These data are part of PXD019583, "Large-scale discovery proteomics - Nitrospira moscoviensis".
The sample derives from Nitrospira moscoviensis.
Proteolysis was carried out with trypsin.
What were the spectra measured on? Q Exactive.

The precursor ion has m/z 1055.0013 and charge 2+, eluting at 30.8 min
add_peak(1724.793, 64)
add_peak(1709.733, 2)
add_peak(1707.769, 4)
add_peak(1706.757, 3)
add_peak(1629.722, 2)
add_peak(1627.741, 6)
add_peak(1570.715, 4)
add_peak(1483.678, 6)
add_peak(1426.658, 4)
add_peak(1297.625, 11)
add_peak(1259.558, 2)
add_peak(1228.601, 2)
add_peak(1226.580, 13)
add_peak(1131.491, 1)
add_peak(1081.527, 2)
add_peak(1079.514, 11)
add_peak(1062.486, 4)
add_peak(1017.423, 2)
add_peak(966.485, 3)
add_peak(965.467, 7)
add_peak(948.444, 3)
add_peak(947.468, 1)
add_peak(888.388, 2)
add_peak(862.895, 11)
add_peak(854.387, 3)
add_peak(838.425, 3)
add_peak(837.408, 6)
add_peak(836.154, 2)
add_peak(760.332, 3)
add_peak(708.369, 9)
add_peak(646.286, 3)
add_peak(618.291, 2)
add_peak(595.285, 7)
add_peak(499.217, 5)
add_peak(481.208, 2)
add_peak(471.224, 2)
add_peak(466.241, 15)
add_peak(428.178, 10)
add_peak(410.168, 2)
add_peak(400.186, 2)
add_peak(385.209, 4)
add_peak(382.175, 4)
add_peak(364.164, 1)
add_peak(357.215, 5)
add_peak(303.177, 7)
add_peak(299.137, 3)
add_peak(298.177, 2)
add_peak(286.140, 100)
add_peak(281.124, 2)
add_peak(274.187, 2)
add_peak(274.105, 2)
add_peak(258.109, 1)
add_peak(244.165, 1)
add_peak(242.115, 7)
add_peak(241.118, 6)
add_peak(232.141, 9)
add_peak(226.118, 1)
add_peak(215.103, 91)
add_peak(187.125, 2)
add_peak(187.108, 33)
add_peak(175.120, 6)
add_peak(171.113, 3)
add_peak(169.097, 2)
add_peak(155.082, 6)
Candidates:
  DVAVPGSGEAFNQELEYAGR [confident]
PTMs: none
Molecular formula: C91H137N25O33
Calculated mass: 2107.9811 Da
Mass error: +3.3 ppm
Matched intensity: 88%
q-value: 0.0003
Order taken from the database: D1-V2
Explained peaks:
155.082 → int PG
171.113 → int VA
175.120 → y1
187.108 → a2
215.103 → b2
232.141 → y2
242.115 → int PGS
258.109 → int QE
274.105 → int SGE
286.140 → b3
299.137 → int PGSG
303.177 → y3
357.215 → a4
385.209 → b4
428.178 → int PGSGE
466.241 → y4
499.217 → int PGSGEA
595.285 → y5
708.369 → y6
837.408 → y7
854.387 → y16-17(2+)
862.895 → y16(2+)
947.468 → y8-18
948.444 → y8-17
965.467 → y8
1062.486 → y9-17
1079.514 → y9
1226.580 → y10
1297.625 → y11
1426.658 → y12
1483.678 → y13
1570.715 → y14
1627.741 → y15
1707.769 → y16-17
1724.793 → y16